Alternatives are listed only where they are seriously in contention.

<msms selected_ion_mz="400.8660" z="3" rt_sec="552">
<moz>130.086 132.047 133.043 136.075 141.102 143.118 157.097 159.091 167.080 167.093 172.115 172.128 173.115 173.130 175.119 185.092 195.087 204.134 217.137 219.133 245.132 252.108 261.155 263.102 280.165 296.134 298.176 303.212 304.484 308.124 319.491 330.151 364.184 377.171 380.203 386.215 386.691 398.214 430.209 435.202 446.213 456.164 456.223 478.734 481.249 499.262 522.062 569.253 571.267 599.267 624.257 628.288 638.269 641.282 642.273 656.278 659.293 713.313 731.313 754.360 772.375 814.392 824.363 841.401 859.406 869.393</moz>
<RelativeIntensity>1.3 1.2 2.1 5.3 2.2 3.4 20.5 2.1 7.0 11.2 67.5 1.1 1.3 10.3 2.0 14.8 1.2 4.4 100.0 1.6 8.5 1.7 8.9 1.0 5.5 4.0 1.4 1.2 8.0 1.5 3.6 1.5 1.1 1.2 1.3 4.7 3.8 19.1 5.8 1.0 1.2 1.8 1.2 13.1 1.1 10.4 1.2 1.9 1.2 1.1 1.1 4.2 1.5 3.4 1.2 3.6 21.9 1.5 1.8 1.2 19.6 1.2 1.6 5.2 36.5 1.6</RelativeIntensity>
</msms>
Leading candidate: MIPSLC[Carbamidomethyl]TH[Carbamidomethyl]GK
Reliability: tentative, 60%
Runners-up: MIPSLC[Carbamidomethyl]THGK[Carbamidomethyl] (speculative, 15%)
These differ only in where the modification sits.
Precursor neutral mass: 1199.576 Da
Peak assignments (first sequence): y1-NH3 (130.086); immonium C(cam) (133.043); int PS-CO (157.097); int PS-H2O (167.080); int PS (185.092); y2 (204.134); a2 (217.137); b2 (245.132); int H[Carbamidomethyl]G (252.108); int IPS-H2O (280.165); int TH[Carbamidomethyl] (296.134); int IPS (298.176); y8^3+ (319.491); y5^2+ (330.151); y3-H2O (380.203); y6^2+ (386.691); y3 (398.214); y7^2+ (430.209); int C[Carbamidomethyl]TH[Carbamidomethyl] (456.164); y8^2+ (478.734); y4-H2O (481.249); y4 (499.262); int LC[Carbamidomethyl]TH[Carbamidomethyl] (569.253); y5-H2O (641.282); y5 (659.293); y6-H2O (754.360); y6 (772.375); y7-H2O (841.401); y7 (859.406)

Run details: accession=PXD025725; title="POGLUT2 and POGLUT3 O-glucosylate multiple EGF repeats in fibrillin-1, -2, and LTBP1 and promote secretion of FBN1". The sample analysed here came from Homo sapiens. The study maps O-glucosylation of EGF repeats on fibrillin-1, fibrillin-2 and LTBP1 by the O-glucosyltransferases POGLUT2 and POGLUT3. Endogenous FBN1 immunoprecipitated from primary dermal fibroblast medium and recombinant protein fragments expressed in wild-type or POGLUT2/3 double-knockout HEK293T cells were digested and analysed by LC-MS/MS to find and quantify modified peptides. Sample details: strain: HEK293T; material: recombinant protein purified from conditioned medium; genotype: wild type; protein: FBN1 N-terminal fragment. The digestion used trypsin. The fragmentation method was HCD, and the measurements were made on Q Exactive.